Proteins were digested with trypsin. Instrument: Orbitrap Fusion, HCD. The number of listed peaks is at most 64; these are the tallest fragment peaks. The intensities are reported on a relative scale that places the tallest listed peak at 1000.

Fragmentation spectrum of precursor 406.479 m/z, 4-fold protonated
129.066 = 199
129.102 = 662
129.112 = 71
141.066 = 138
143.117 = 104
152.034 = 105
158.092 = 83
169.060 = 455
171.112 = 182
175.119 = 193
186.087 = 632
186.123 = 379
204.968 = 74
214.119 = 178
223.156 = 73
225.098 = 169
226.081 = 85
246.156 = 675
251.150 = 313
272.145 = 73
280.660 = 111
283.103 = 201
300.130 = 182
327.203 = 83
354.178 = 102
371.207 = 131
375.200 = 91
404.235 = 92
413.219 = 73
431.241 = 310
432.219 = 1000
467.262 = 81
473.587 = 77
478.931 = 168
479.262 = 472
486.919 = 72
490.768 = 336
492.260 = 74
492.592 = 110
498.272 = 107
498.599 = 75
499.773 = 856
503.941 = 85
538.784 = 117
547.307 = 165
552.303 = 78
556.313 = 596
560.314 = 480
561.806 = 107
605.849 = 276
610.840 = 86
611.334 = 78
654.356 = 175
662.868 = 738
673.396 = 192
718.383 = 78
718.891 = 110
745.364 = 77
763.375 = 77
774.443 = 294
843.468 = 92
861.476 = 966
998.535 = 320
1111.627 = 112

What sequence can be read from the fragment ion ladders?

Precursor: m/z 406.479; charge: 4+; neutral mass: 1621.887 Da.

y-ion ladder, read starting at the C-terminus, from H2O plus a proton (19.018):
y1 175.119: +156.101 = R
y2 246.156: +71.037 = A
y3 375.200: +129.044 = E
y4 432.219: +57.019 = G
y5 560.314: +128.095 = K
y6 673.396: +113.082 = L/I
y7 774.443: +101.047 = T
y8 861.476: +87.033 = S
y9 998.535: +137.059 = H
y10 1111.627: +113.092 = L/I
Difference between MH+ and the last y ion: 511.27 = a gap that this step does not resolve

These steps get as far as (511.27 Da)LHSTLKGEAR, leaving the gaps open. I and L are not distinguished.

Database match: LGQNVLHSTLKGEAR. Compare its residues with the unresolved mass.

The gap of 511.27 is LGQNV, calculated 511.275.
Its calculated mass is 1621.890 Da, and the precursor gives 1621.887.

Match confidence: firm, 99%
Explained peaks: y(1) at 175.119 | y(2) at 246.156 | y(3) at 375.200 | y(4) at 432.219 | y(5) at 560.314 | y(5)(2+) at 280.660 | y(6) at 673.396 | y(7) at 774.443 | y(8) at 861.476 | y(8)(2+) at 431.241 | y(9) at 998.535 | y(9)(2+) at 499.773 | y(10) at 1111.627 | y(10)(2+) at 556.313 | y(10)(3+) at 371.207 | y(11)(2+) at 605.849 | y(11)(3+) at 404.235 | y(12)(2+) at 662.868 | y(14)(3+) at 503.941 | b(2) at 171.112 | y(1)-NH3 at 158.092 | y(5)-NH3(2+) at 272.145 | y(8)-H2O at 843.468 | y(9)-H2O(2+) at 490.768 | y(10)-H2O(2+) at 547.307 | y(12)-NH3(2+) at 654.356 | y(13)-NH3(2+) at 718.383 | a(2) at 143.117 | GQ internal at 186.087 | KG internal at 186.123 | NV internal at 214.119 | LH-CO internal at 223.156 | HS internal at 225.098 | LH internal at 251.150 | GQN internal at 300.130 | NVL internal at 327.203 | imm. R at 129.112 | y(13)-NH3(2+)+i at 718.891